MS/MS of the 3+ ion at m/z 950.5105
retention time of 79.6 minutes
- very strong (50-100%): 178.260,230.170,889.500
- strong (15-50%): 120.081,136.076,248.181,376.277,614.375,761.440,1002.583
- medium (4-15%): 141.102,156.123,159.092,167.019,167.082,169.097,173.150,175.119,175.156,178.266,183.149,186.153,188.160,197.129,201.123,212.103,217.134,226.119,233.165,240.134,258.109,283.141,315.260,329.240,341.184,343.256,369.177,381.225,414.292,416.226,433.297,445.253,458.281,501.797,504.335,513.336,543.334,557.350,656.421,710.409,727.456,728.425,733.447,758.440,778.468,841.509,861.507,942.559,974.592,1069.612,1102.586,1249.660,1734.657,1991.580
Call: [TMT6plex]-IAEAFQLPAAEVMFC[Carbamidomethyl]TLNTHK[TMT6plex] [99%]
Modifications: a TMT 6/10/11-plex tag on the N-terminus, carbamidomethylation on C15 and a TMT 6/10/11-plex tag on K21
Monoisotopic mass: 2848.5021 Da
Mass error: +2.6 ppm
Cleavages seen: 14 of 20
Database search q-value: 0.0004
Peak annotations: 376.277 y1 | 513.336 y2 | 728.425 y4 | 841.509 y5 | 942.559 y6 | 1102.586 y7 | 1249.660 y8 | 343.256 b1 | 414.292 b2 | 543.334 b3 | 614.375 b4 | 761.440 b5 | 889.500 b6 | 1002.583 b7 | 315.260 a1 | 733.447 a5 | 861.507 a6 | 974.592 a7 | 240.134 int PAA | 369.177 int PAAE | 120.081 immonium F | 230.170 cleaved tag

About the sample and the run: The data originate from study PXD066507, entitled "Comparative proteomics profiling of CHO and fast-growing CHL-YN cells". The sample comes from Cricetulus griseus. Cleaved with trypsin. Fragmentation by HCD; spectra measured on Orbitrap Fusion Lumos.